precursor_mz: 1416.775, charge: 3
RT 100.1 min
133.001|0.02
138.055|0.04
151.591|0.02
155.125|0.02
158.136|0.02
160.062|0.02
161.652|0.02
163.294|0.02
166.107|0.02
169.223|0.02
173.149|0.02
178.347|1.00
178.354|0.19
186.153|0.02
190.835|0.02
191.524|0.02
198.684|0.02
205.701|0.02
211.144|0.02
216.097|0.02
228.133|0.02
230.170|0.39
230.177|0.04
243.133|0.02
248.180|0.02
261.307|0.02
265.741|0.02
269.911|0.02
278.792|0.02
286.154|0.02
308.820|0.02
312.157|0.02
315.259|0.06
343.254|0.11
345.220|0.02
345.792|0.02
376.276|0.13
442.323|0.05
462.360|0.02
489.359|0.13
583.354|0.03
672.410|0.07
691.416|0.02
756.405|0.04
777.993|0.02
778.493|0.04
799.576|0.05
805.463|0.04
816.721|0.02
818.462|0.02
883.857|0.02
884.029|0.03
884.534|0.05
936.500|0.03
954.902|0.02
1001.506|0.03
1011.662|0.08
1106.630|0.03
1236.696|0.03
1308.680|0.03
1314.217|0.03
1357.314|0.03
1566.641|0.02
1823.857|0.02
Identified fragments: 376.276 (y1), 489.359 (y2), 691.416 (y4), 805.463 (y5), 936.500 (y6), 343.254 (b1), 442.323 (b2), 799.576 (b3), 1011.662 (b5), 777.993 (b8++), 884.029 (b10++), 1314.217 (b18-NH3++), 315.259 (a1), 756.405 (internal PN(deam)GEK(tmt)), 230.170 (intact tag), 884.534 (b10++ iso1)
Candidates, best first:
1) (tmt)-IVK(tmt)PN(deam)GEK(tmt)PDEFESGISQALLELEMNSDLK(tmt) | fairly confident, 90%
Molecular formula: C177[13C]16H315N39[15N]4O60S | Explained intensity: 36% | Backbone bonds with an ion: 11 of 29 | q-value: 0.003 | Protein match: Small ribosomal subunit protein eS7 (RPS7, P62081) | Residues the ladder does not order: P4-N5, G6-K8, P9-D10, E11-E24, S27-D28

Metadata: The study's record names Homo sapiens and Mus musculus. Conditions of this sample: material: patient-derived xenograft tumor; clinical group: ER-positive breast cancer; fraction: 05. Digestion protease: trypsin. Measured on LTQ Orbitrap (HCD).